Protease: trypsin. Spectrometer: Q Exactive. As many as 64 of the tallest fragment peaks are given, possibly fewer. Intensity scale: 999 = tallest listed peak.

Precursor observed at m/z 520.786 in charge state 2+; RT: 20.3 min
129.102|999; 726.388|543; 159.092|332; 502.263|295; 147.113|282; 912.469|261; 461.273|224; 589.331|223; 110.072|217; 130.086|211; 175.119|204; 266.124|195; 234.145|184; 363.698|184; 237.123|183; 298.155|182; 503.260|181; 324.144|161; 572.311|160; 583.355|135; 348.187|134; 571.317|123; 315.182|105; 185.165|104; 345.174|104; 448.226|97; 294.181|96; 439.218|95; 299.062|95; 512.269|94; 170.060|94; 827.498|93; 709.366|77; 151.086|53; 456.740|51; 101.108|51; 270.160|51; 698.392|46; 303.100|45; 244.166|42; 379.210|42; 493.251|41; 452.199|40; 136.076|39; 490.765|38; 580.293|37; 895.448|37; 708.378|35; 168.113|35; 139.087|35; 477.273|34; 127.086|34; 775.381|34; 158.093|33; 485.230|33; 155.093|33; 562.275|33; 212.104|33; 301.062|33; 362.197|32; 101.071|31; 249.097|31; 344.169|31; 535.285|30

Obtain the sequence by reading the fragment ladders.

The 2+ precursor at m/z 520.786 corresponds to a neutral mass of 1039.557 Da.

Here is the y series, read from the C-terminus and starting from water plus a proton (19.018):
y1 147.113: +128.095 = K
y2 234.145: +87.032 = S
y3 348.187: +114.042 = N
y4 461.273: +113.086 = L/I
y5 589.331: +128.058 = Q
y6 726.388: +137.057 = H
y7 912.469: +186.081 = W
Gap from the last y ion to MH+: 128.10 = K

Match = KWHQLNSK, mass (calc.) = 1039.556 Da. Telling L from I takes more than these masses.

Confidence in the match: 0.99
Fragment annotation: 101.071 = Q immonium; 101.108 = a(1); 110.072 = H immonium; 129.102 = y(1)-H2O; 130.086 = y(1)-NH3; 147.113 = y(1); 159.092 = W immonium; 234.145 = y(2); 266.124 = int(HQ); 298.155 = b(2)-NH3; 315.182 = b(2); 324.144 = int(WH); 348.187 = y(3); 363.698 = y(6)++; 379.210 = int(HQL); 439.218 = b(7)-NH3++; 448.226 = y(7)-NH3++; 456.740 = y(7)++; 461.273 = y(4); 493.251 = int(HQLN); 512.269 = p-NH3++; 571.317 = y(5)-H2O; 589.331 = y(5); 708.378 = y(6)-H2O; 709.366 = y(6)-NH3; 726.388 = y(6); 895.448 = y(7)-NH3; 912.469 = y(7)